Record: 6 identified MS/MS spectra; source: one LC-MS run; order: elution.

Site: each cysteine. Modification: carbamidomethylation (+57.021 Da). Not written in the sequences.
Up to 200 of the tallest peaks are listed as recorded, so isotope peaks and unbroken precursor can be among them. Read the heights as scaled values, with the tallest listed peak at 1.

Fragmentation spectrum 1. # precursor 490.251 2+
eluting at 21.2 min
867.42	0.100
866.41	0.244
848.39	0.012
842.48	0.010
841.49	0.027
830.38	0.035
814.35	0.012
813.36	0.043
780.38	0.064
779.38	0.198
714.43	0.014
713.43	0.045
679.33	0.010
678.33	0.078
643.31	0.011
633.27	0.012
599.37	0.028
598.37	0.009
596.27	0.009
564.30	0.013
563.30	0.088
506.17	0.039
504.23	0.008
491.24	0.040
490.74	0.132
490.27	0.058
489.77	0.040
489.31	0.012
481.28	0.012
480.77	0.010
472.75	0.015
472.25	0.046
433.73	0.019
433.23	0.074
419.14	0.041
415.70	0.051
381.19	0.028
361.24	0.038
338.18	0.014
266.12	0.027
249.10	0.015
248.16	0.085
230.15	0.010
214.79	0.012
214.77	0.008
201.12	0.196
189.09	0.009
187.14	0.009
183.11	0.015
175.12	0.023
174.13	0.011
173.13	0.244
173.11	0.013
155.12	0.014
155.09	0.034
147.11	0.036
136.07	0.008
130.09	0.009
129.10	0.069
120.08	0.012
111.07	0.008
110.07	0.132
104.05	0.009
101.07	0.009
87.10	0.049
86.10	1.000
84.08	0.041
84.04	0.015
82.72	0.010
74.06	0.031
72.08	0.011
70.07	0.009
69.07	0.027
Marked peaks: 86.10 is immonium L/I; 866.41 is y8; 173.13 is a2; 779.38 is y7; 201.12 is b2; 867.42 is y8 iso1; 563.30 is y5; 248.16 is y2; 678.33 is y6; 129.10 is y1-H2O; 780.38 is y7 iso1; 87.10 is immonium L/I iso1; 419.14 is TDSD internal; 84.08 is immonium K-NH3; 361.24 is y3; 147.11 is y1; 74.06 is immonium T; 381.19 is y7-H2O^2; 183.11 is b2-H2O; 564.30 is y5 iso1; 848.39 is y8-H2O; 174.13 is a2 iso1; 679.33 is y6 iso1; 230.15 is y2-H2O; 130.09 is y1-NH3; 189.09 is ST internal; 504.23 is b5
Candidate: ISTDSDITK
Confidence: 0.99

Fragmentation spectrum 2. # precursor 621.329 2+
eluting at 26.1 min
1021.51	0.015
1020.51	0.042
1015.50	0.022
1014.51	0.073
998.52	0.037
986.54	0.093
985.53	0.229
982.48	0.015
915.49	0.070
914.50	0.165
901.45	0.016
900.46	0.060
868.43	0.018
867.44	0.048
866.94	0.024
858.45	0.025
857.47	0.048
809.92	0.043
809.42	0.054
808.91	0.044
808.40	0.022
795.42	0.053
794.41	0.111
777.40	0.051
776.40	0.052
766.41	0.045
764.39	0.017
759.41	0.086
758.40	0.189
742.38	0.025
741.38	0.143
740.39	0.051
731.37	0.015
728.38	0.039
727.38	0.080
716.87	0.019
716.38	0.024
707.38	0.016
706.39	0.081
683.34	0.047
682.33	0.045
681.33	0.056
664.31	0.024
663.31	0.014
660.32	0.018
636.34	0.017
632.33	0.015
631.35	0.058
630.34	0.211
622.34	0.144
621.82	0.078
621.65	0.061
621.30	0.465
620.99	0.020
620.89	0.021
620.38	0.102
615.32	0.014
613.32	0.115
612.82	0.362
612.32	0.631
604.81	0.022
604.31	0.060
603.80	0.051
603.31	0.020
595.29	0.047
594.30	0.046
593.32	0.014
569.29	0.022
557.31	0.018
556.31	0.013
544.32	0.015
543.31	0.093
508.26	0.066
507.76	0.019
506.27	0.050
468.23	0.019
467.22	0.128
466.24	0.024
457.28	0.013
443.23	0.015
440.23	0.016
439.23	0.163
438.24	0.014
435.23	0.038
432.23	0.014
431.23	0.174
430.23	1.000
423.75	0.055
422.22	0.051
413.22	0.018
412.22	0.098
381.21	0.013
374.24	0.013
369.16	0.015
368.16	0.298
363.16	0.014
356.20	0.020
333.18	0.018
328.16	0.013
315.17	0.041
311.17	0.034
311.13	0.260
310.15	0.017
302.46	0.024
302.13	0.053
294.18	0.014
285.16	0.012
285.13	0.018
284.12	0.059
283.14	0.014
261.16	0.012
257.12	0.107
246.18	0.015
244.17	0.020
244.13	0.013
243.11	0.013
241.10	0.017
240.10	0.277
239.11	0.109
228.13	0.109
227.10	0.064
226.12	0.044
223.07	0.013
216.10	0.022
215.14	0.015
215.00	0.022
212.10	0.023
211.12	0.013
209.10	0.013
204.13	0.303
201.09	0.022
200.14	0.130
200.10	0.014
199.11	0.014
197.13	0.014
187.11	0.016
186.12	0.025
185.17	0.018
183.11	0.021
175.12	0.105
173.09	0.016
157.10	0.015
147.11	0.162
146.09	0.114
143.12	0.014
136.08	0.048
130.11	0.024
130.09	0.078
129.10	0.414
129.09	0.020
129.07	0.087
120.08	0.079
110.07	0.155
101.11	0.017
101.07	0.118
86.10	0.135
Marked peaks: 430.23 is y4; 129.10 is y1-H2O; 204.13 is y2; 368.16 is b4-NH3; 240.10 is b2-NH3; 311.13 is b3-NH3; 985.53 is y10; 630.34 is y6; 758.40 is y7; 431.23 is y4 iso1; 914.50 is y9; 147.11 is y1; 741.38 is y7-NH3; 86.10 is immonium L/I; 200.14 is VQ-CO internal; 467.22 is b5-NH3; 101.07 is a1; 794.41 is b8-H2O; 228.13 is VQ internal; 239.11 is b2-H2O; 257.12 is b2; 412.22 is y4-H2O; 986.54 is y10 iso1; 543.31 is y5; 129.07 is AG internal; 759.41 is y7 iso1; 130.09 is y1-NH3; 227.10 is PE internal; 284.12 is PEG internal; 631.35 is y6 iso1; 681.33 is b7-H2O; 795.42 is b8-H2O iso1; 740.39 is y7-H2O; 857.47 is y8; 594.30 is b6-H2O; 682.33 is b7-H2O iso1; 1020.51 is b10-H2O; 315.17 is y3-H2O; 186.12 is y2-H2O; 742.38 is y7-NH3 iso1; 466.24 is b5-H2O; 130.11 is y1-H2O iso1; 216.10 is QS internal; 356.20 is QAGV internal; 468.23 is b5-NH3 iso1; 333.18 is y3; 413.22 is y4-H2O iso1; 285.13 is PEG internal iso1; 557.31 is y11^2; 310.15 is b3-H2O; 241.10 is b2-NH3 iso1; 101.11 is immonium K; 187.11 is y2-NH3; 157.10 is GV internal; 369.16 is b4-NH3 iso1; 544.32 is y5 iso1; 1021.51 is b10-H2O iso1; 200.10 is QA internal; 432.23 is y4 iso2; 199.11 is PE-CO internal; 328.16 is b3
Candidate: QQAGVQSLPEGK
Confidence: 0.99

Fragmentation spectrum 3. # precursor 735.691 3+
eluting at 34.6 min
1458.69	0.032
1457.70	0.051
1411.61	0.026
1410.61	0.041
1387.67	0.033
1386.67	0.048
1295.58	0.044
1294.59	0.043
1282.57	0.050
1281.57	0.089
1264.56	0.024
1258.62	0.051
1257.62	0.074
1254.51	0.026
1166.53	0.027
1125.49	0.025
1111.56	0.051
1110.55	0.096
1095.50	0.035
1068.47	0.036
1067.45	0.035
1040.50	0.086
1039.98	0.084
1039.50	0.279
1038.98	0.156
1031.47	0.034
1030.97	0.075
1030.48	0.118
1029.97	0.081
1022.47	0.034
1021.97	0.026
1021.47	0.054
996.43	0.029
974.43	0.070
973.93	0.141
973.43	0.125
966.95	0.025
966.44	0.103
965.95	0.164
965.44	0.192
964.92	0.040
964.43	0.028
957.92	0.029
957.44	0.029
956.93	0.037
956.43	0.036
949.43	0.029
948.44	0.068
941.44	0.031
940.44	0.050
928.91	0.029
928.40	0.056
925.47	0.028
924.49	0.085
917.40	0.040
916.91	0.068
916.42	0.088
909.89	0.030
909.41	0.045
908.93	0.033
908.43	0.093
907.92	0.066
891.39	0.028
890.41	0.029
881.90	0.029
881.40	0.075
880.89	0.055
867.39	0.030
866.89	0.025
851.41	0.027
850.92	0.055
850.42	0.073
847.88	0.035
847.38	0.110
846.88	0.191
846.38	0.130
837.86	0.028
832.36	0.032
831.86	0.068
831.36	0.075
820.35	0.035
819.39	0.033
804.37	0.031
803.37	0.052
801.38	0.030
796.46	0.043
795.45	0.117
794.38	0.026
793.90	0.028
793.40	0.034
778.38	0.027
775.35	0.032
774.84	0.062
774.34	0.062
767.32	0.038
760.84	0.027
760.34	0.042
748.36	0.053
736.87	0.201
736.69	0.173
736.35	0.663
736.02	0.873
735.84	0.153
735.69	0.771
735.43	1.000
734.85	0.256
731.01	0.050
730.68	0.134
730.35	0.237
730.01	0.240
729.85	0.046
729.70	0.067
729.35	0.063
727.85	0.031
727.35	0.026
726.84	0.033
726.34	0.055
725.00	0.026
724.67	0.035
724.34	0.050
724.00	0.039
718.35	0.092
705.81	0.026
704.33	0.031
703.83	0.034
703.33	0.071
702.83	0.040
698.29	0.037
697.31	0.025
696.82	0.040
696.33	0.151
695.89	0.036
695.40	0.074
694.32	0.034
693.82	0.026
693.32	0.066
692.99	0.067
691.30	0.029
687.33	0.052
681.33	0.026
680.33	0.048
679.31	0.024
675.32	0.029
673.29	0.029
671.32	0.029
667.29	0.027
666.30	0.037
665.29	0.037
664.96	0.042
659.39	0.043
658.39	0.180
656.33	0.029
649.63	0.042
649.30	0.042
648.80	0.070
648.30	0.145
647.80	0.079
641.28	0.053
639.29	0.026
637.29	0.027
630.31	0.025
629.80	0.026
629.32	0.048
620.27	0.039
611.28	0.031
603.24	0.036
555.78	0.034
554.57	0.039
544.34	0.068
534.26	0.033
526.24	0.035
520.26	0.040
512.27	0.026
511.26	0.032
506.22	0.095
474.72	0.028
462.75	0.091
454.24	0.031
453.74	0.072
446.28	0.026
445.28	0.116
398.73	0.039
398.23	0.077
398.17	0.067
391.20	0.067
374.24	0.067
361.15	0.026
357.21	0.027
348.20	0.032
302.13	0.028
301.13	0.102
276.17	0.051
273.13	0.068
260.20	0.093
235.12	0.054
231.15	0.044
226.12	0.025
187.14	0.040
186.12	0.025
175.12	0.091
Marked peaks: 736.02 is parent^3 iso1; 735.69 is parent^3; 736.35 is parent^3 iso2; 1039.50 is y9; 730.01 is parent-NH3^3; 730.35 is parent-NH3^3 iso1; 965.44 is y17^2; 658.39 is y6; 736.69 is parent^3 iso3; 965.95 is y17^2 iso1; 1038.98 is y18^2; 973.93 is b17^2 iso1; 730.68 is parent-NH3^3 iso2; 973.43 is b17^2; 1030.48 is y18-NH3^2; 795.45 is y7; 445.28 is y4; 966.44 is y17^2 iso2; 1110.55 is y10; 506.22 is b4; 260.20 is y2; 462.75 is y8^2; 1281.57 is b11; 916.42 is b16^2; 1040.50 is y9 iso1; 924.49 is y8; 1029.97 is b18^2; 398.23 is y7^2; 831.36 is b14^2; 881.40 is b15^2 iso1; 1030.97 is y18-NH3^2 iso1; 1257.62 is y11; 850.42 is y15^2; 453.74 is y8-H2O^2; 974.43 is b17^2 iso2; 831.86 is b14^2 iso1; 916.91 is b16^2 iso1; 544.34 is y5; 948.44 is b8; 391.20 is b3; 374.24 is y3; 692.99 is y18^3; 907.92 is y16^2; 693.32 is y18^3 iso1; 729.35 is y13^2; 774.84 is b13^2 iso1; 774.34 is b13^2; 850.92 is y15^2 iso1; 880.89 is b15^2; 1021.47 is b18-NH3^2; 748.36 is b6; 1258.62 is y11 iso1; 1457.70 is y13; 276.17 is b2; 1111.56 is y10 iso1; 731.01 is parent-NH3^3 iso3; 1282.57 is b11 iso1; 1386.67 is y12; 629.32 is y11^2; 729.85 is y13^2 iso1; 796.46 is y7 iso1; 659.39 is y6 iso1; 1410.61 is b12; 964.92 is b17-NH3^2; 520.26 is y9^2; 398.73 is y7^2 iso1; 620.27 is b5; 956.93 is y17-H2O^2 iso1; 956.43 is y17-H2O^2; 603.24 is b5-NH3; 1095.50 is b9; 1022.47 is b18-NH3^2 iso2; 555.78 is y10^2; 793.40 is y14^2; 1031.47 is y18-NH3^2 iso2; 819.39 is b7; 1387.67 is y12 iso1; 832.36 is b14^2 iso2; 775.35 is b13^2 iso2; 511.26 is y9-H2O^2; 454.24 is y8-H2O^2 iso1; 801.38 is b7-H2O; 957.44 is y17-H2O^2 iso2; 881.90 is b15^2 iso2; 793.90 is y14^2 iso1; 964.43 is b17-H2O^2; 474.72 is b8^2; 1166.53 is b10; 357.21 is y3-NH3; 1021.97 is b18-NH3^2 iso1; 446.28 is y4 iso1; 705.81 is b12^2; 1411.61 is b12 iso1; 1264.56 is b11-NH3
Candidate: KFDDNKAEFADEHNVANLK
Confidence: 0.99
Looks chimeric with: LPHYPANDPEQHQENAWR/3 at m/z 734.67, with 175.12 is y1; 348.20 is b3; 675.32 is y5; 803.37 is y6; 908.43 is b8; 940.44 is y7; 1294.59 is y10

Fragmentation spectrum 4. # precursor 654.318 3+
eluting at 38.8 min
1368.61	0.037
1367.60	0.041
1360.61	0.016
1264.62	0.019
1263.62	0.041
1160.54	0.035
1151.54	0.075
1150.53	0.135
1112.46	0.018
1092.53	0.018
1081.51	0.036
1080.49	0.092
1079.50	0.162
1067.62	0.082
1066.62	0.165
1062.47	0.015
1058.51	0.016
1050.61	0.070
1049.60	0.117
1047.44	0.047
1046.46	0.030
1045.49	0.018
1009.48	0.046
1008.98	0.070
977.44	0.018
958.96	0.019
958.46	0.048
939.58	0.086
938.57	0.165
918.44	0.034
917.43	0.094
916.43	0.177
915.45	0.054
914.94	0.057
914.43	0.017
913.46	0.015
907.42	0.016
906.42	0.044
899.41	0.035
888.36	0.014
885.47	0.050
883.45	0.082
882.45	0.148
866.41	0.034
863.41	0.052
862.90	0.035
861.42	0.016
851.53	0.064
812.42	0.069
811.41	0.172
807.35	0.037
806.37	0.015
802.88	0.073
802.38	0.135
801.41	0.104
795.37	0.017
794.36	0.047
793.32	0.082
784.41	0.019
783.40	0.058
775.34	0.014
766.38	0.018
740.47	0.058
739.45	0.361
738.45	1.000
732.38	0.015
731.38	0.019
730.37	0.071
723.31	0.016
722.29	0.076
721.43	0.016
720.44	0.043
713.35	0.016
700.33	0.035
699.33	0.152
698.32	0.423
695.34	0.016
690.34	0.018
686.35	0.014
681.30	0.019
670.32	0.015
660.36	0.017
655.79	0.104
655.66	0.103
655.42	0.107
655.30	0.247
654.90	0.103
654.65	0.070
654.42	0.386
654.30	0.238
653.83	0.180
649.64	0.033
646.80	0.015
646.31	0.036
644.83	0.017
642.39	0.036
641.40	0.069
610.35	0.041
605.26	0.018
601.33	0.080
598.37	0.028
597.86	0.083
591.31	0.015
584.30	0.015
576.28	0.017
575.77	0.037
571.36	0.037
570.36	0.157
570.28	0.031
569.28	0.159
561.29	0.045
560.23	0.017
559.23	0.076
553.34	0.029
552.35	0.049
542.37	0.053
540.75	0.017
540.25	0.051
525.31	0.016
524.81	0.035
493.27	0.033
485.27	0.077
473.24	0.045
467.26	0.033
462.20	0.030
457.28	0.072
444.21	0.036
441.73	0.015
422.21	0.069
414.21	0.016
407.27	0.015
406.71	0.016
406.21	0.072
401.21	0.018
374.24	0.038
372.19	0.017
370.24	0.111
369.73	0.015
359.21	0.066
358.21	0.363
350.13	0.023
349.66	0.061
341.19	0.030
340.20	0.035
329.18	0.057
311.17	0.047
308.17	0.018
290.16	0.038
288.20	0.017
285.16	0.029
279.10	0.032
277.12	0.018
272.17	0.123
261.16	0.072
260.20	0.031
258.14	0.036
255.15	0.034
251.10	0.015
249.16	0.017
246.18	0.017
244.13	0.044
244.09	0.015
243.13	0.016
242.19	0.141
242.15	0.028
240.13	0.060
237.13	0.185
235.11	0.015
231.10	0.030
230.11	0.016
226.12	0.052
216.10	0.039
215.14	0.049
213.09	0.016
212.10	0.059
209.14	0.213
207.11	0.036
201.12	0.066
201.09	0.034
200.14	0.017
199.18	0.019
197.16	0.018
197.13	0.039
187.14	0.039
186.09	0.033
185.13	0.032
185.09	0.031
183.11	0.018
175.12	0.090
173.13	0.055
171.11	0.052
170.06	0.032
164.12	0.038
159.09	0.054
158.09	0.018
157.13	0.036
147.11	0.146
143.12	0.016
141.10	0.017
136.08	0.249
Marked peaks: 698.32 is b6; 358.21 is y3; 136.08 is immonium Y; 209.14 is a2; 237.13 is b2; 916.43 is y8; 811.41 is b7; 1079.50 is y9; 569.28 is b5; 699.33 is b6 iso1; 882.45 is b8; 147.11 is y1; 802.38 is b14^2; 1150.53 is y10; 801.41 is y7; 917.43 is y8 iso1; 1080.49 is y9 iso1; 883.45 is b8 iso1; 601.33 is y5; 1151.54 is y10 iso1; 802.88 is b14^2 iso1; 406.21 is b7^2; 261.16 is y2; 730.37 is y6; 422.21 is b4; 812.42 is b7 iso1; 359.21 is y3 iso1; 349.66 is b6^2; 240.13 is EK-H2O internal; 212.10 is PN internal; 783.40 is y7-H2O; 329.18 is AEK internal; 171.11 is VA internal; 540.25 is y9^2; 215.14 is EI-CO internal; 311.17 is AEK-H2O internal; 473.24 is y4; 244.13 is y2-NH3; 1263.62 is y11; 290.16 is b3-H2O; 575.77 is y10^2; 207.11 is AY-CO internal; 444.21 is DAEK internal; 1081.51 is y9 iso2; 157.13 is IA-CO internal; 258.14 is EK internal; 899.41 is y8-NH3; 1160.54 is b10; 700.33 is b6 iso2; 340.20 is y3-H2O; 862.90 is y15^2; 201.09 is AE internal; 918.44 is y8 iso2; 186.09 is AN internal; 279.10 is YD internal; 185.13 is IA internal; 185.09 is DP-CO internal; 341.19 is y3-NH3; 462.20 is ANFE internal; 285.16 is VAN internal; 681.30 is b6-NH3; 1264.62 is y11 iso1; 158.09 is AN-CO internal; 401.21 is y7^2; 308.17 is b3; 277.12 is FE internal; 576.28 is y10^2 iso1; 540.75 is y9^2 iso1; 406.71 is b7^2 iso1; 143.12 is VA-CO internal; 243.13 is EI internal; 1360.61 is b12; 213.09 is DP internal; 670.32 is a6; 251.10 is YD-CO internal; 1062.47 is y9-NH3; 584.30 is y5-NH3; 441.73 is b8^2; 235.11 is AY internal
Candidate: HVANFEIAYDAEKDPNK
Confidence: 0.99
Looks chimeric with: LKQSLPPGLQVK/2 at m/z 654.40, with 242.19 is b2; 246.18 is y2; 370.24 is b3; 374.24 is y3; 457.28 is b4; 570.36 is b5; 641.40 is y6; 738.45 is y7; 851.53 is y8; 938.57 is y9; 1066.62 is y10

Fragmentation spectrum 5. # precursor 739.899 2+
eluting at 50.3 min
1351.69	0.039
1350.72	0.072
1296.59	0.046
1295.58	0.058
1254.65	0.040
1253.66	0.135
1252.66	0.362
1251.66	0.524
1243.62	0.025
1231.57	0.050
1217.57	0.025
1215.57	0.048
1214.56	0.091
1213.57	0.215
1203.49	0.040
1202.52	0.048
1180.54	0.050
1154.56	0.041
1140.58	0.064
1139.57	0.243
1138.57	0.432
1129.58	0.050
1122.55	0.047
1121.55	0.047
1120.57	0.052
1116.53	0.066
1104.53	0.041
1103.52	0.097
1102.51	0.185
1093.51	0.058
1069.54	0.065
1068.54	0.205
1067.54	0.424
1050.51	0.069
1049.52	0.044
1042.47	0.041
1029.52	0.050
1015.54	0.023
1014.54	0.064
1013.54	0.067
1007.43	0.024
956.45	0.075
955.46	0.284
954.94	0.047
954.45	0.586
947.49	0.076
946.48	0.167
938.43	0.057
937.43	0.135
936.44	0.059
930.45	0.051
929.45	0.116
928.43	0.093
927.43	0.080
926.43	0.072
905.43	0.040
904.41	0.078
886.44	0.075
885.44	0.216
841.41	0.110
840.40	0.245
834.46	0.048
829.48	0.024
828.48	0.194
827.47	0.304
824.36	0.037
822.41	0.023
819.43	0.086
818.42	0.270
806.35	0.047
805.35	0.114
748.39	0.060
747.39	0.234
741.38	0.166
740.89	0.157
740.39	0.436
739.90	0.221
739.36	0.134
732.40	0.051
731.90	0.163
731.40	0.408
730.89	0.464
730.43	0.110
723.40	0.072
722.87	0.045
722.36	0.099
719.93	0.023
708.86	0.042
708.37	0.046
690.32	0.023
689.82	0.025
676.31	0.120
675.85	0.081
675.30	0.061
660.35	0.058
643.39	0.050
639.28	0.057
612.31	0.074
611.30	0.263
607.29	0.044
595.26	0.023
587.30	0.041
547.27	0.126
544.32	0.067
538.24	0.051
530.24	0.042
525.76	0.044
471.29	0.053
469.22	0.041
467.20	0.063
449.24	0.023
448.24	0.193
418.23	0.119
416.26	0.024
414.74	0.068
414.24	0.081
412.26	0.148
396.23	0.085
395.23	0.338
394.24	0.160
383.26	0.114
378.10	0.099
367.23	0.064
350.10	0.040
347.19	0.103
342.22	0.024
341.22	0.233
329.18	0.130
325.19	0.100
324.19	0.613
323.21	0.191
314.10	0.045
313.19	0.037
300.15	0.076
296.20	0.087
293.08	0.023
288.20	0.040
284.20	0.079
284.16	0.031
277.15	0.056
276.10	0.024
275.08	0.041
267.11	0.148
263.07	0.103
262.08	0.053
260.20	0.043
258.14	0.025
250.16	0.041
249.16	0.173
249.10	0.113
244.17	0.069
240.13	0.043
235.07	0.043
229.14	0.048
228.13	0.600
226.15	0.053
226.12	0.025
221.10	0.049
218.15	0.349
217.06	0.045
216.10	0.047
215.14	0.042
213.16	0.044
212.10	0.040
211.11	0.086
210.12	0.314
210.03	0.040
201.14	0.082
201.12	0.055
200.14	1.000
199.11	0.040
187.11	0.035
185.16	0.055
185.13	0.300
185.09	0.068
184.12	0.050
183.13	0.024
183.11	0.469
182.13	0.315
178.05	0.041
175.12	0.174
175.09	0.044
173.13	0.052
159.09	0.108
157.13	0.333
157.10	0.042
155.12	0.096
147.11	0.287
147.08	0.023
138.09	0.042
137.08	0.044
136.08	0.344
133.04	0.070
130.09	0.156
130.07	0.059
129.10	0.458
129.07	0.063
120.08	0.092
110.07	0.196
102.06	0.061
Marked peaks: 200.14 is a2; 324.19 is b3-NH3; 228.13 is b2; 954.45 is y8; 1251.66 is y11; 730.89 is parent-H2O^2; 129.10 is y1-H2O; 1138.57 is y10; 1067.54 is y9; 731.40 is parent-H2O^2 iso1; 1252.66 is y11 iso1; 218.15 is y2; 136.08 is immonium Y; 395.23 is b4-NH3; 210.12 is b2-H2O; 147.11 is y1; 955.46 is y8 iso1; 611.30 is y5; 840.40 is y7; 1139.57 is y10 iso1; 341.22 is b3; 1068.54 is y9 iso1; 448.24 is y4; 323.21 is b3-H2O; 731.90 is parent-H2O^2 iso2; 394.24 is b4-H2O; 130.09 is y1-NH3; 412.26 is b4; 937.43 is y8-NH3; 1253.66 is y11 iso2; 329.18 is y3-H2O; 841.41 is y7 iso1; 347.19 is y3; 325.19 is b3-NH3 iso1; 211.11 is b2-NH3; 396.23 is b4-NH3 iso1; 201.14 is a2 iso1; 284.20 is VLA internal; 956.45 is y8 iso2; 612.31 is y5 iso1; 1350.72 is y12; 723.40 is b7-NH3; 1050.51 is y9-NH3; 1013.54 is b9-H2O; 1069.54 is y9 iso2; 1140.58 is y10 iso2; 1014.54 is b9-H2O iso1; 102.06 is immonium E; 936.44 is y8-H2O; 938.43 is y8-NH3 iso1; 185.16 is VL-CO internal; 201.12 is y2-NH3; 732.40 is parent-H2O^2 iso3; 229.14 is b2 iso1; 1121.55 is y10-NH3; 1122.55 is y10-NH3 iso1; 216.10 is NT internal; 137.08 is immonium Y iso1; 1049.52 is y9-H2O; 213.16 is VL internal; 525.76 is y9-NH3^2; 469.22 is y8-NH3^2; 1254.65 is y11 iso3; 1243.62 is b11-H2O; 342.22 is b3 iso1; 1015.54 is b9-H2O iso2; 449.24 is y4 iso1
Candidate: QVLALNTQYTEAK
Confidence: 0.99
Looks chimeric with: ALDSM[Oxidation]QASLEAEAK/2 at m/z 740.35, with 185.13 is b2; 300.15 is b3; 418.23 is y4; 547.27 is y5; 660.35 is y6; 747.39 is y7; 818.42 is y8; 946.48 is y9; 1093.51 is y10; 1180.54 is y11; 1295.58 is y12

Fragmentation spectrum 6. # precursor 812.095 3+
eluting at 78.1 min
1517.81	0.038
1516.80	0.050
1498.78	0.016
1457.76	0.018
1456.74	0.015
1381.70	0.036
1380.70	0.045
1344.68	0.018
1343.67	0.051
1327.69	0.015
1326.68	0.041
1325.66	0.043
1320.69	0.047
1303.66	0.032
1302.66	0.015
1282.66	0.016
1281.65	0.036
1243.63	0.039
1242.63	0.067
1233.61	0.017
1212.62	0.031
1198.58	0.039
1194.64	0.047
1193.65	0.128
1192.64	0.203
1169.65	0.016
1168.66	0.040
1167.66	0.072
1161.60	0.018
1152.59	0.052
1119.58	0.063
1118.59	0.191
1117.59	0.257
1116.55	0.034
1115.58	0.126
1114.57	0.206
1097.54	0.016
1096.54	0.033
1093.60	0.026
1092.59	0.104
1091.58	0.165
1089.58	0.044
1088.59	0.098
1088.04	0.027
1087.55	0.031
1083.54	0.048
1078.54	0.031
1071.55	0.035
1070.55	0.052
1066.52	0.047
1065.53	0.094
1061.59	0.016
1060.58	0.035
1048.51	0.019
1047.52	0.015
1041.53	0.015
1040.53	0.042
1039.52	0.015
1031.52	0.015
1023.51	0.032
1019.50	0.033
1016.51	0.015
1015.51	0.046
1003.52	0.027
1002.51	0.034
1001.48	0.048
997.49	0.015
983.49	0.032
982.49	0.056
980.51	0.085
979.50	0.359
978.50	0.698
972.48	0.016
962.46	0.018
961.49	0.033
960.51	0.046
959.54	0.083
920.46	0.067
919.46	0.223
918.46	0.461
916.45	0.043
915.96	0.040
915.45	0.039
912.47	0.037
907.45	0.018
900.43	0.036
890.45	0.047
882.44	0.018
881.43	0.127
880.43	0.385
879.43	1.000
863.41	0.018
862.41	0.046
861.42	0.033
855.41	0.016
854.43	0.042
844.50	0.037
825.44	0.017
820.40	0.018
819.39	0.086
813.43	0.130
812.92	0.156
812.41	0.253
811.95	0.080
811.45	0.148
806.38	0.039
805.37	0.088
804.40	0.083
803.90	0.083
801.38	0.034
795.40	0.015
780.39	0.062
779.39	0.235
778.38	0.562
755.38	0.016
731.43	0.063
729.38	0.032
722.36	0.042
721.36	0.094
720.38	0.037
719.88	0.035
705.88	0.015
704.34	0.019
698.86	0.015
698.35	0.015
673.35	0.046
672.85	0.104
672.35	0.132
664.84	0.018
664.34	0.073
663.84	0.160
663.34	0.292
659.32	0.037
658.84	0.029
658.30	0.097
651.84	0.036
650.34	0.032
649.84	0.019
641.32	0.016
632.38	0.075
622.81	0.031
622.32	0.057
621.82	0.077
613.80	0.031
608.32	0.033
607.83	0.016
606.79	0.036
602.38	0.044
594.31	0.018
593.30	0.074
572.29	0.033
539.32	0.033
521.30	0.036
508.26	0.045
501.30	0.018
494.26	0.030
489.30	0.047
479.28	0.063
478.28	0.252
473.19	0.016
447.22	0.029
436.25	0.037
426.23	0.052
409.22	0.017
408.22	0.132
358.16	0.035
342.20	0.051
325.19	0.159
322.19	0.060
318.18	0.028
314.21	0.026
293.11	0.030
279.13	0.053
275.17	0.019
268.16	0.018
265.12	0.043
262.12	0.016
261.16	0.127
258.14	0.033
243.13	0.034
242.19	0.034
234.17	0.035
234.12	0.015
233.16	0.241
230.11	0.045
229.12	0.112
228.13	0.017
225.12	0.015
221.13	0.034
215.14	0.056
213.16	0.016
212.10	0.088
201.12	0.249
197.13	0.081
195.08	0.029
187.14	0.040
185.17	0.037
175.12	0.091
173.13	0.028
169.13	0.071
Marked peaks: 879.43 is y8; 978.50 is y9; 778.38 is y7; 918.46 is b8; 880.43 is y8 iso1; 979.50 is y9 iso1; 663.34 is b12-H2O^2; 478.28 is y4; 201.12 is VT internal; 233.16 is a2; 779.39 is y7 iso1; 919.46 is b8 iso1; 1114.57 is b10; 1192.64 is y11; 1091.58 is y10; 663.84 is b12-H2O^2 iso1; 325.19 is PVQ internal; 672.35 is b12^2; 1193.65 is y11 iso1; 881.43 is y8 iso2; 261.16 is b2; 1115.58 is b10 iso1; 229.12 is EV internal; 672.85 is b12^2 iso1; 1092.59 is y10 iso1; 721.36 is y6; 175.12 is y1; 212.10 is QT-H2O internal; 819.39 is b7; 980.51 is y9 iso2; 197.13 is VP internal; 621.82 is b11^2; 593.30 is y5; 664.34 is b12-H2O^2 iso2; 169.13 is VP-CO internal; 920.46 is b8 iso2; 1242.63 is b11; 479.28 is y4 iso1; 780.39 is y7 iso2; 322.19 is y2; 622.32 is b11^2 iso1; 215.14 is TL internal; 426.23 is PVQT internal; 1343.67 is b12; 1320.69 is y12; 673.35 is b12^2 iso2; 1015.51 is b9; 862.41 is y8-NH3; 508.26 is b9^2; 230.11 is QT internal; 1325.66 is b12-H2O; 722.36 is y6 iso1; 1326.68 is b12-H2O iso1; 187.14 is TL-CO internal; 1243.63 is b11 iso1; 185.17 is LV-CO internal; 720.38 is b13-NH3^2; 651.84 is y12-H2O^2; 234.17 is a2 iso1; 719.88 is b13-H2O^2; 801.38 is b7-H2O; 539.32 is PVQTL internal; 861.42 is y8-H2O; 258.14 is KE internal; 1303.66 is y12-NH3; 1087.55 is y20^2; 447.22 is b4; 173.13 is VT-CO internal; 318.18 is b3; 1093.60 is y10 iso2; 314.21 is TLV internal; 704.34 is y6-NH3; 882.44 is y8 iso3; 1344.68 is b12 iso1; 594.31 is y5 iso1; 863.41 is y8-NH3 iso1; 664.84 is b12-H2O^2 iso3; 228.13 is VQ internal; 213.16 is LV internal; 997.49 is b9-H2O; 1016.51 is b9 iso1; 1327.69 is b12-H2O iso2
Candidate: IFGEDKEVPVQTLVTGQDGVFR
Confidence: 0.99

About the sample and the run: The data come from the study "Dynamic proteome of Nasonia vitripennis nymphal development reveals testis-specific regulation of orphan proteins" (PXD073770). The sample originates from Nasonia vitripennis. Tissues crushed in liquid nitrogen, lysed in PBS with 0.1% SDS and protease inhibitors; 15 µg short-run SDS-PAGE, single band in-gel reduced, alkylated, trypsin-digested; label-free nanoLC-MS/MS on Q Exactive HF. The digest was prepared with trypsin. Spectrometer: Q Exactive HF.